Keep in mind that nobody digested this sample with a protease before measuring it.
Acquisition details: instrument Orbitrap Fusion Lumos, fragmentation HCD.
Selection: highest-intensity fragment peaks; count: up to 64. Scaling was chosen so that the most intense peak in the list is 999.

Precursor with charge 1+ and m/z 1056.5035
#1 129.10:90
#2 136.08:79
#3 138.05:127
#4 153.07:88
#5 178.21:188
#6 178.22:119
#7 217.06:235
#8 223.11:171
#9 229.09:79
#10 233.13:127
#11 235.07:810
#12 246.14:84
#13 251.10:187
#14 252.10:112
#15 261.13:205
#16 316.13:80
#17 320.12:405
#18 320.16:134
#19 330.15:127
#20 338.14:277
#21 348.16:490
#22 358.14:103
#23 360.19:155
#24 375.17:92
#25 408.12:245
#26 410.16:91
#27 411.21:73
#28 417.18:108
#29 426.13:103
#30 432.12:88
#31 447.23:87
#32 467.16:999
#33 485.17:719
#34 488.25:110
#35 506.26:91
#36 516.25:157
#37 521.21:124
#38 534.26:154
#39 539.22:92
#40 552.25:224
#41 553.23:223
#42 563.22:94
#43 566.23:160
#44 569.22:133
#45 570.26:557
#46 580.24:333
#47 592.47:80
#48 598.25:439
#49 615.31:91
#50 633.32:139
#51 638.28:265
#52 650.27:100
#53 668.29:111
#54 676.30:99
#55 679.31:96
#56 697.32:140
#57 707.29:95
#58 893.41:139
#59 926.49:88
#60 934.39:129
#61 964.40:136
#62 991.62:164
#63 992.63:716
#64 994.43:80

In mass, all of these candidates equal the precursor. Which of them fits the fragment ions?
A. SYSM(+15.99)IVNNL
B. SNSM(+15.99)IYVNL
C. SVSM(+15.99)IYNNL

A: SYSM(+15.99)IVNNL.

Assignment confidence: very high, 99%
Peaks accounted for: Imm-Y = 136.08 | a2 = 223.11 | y2 = 246.14 | b2 = 251.10 | internal SM(+15.99)I-H2O = 330.15 | b3 = 338.14 | internal SM(+15.99)I = 348.16 | y3 = 360.19 | internal SM(+15.99)IV = 447.23 | b4-H2O = 467.16 | b4 = 485.17 | b5-CH4SO = 534.26 | a5 = 570.26 | b5-H2O = 580.24 | b5 = 598.25 | b6-CH4SO = 633.32 | b6-H2O = 679.31 | b6 = 697.32